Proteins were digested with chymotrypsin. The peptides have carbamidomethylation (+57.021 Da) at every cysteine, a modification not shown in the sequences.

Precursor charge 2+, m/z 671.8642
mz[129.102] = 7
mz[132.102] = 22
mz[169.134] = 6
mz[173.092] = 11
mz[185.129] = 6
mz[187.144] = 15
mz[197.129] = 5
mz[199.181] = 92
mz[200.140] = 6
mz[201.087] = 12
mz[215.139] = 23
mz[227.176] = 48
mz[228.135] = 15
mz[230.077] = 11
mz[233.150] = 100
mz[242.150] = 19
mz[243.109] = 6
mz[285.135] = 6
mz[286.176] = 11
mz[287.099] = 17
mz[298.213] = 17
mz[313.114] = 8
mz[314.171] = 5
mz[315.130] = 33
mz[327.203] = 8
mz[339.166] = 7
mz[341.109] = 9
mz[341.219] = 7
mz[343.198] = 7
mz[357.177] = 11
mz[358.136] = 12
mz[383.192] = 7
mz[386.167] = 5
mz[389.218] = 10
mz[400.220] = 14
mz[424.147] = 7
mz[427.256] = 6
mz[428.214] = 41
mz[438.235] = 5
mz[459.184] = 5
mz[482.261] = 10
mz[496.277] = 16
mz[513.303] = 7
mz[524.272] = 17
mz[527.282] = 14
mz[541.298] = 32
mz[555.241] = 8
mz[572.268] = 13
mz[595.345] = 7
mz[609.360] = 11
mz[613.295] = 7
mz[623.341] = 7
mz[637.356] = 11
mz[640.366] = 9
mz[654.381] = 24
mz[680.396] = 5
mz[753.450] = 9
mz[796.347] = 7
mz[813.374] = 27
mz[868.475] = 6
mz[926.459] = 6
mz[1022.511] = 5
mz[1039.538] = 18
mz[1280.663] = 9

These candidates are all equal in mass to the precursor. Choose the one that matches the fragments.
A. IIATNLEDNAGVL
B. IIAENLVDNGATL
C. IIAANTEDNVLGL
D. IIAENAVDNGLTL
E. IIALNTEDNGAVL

Answer: B
Per candidate, the matched b and y ions number 4 for A, 10 for B, 3 for C, 6 for D and 3 for E.

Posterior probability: 0.99
Marked peaks: 233.15 [y2] | 199.18 [a2] | 227.18 [b2] | 428.21 [int(IAEN)] | 315.13 [int(AEN)] | 541.30 [b5] | 654.38 [b6] | 215.14 [y2-H2O] | 132.10 [y1] | 1039.54 [b10] | 524.27 [b5-NH3] | 287.10 [int(DNG)] | 298.21 [b3] | 228.14 [int(NL)] | 572.27 [y6-H2O] | 358.14 [int(DNGA)] | 201.09 [int(AE)] | 173.09 [int(AT)] | 637.36 [b6-NH3] | 286.18 [y3-H2O] | 230.08 [int(DN)] | 357.18 [int(ENL)] | 753.45 [b7] | 327.20 [int(NLV)] | 513.30 [a5] | 343.20 [y4-H2O] | 339.17 [int(ENL-H2O)] | 868.48 [b8] | 185.13 [int(IA)] | 200.14 [int(NL-CO)] | 427.26 [b4] | 243.11 [int(NGA)] | 314.17 [int(IAE)] | 1022.51 [b10-NH3] | 386.17 [int(VDNG)]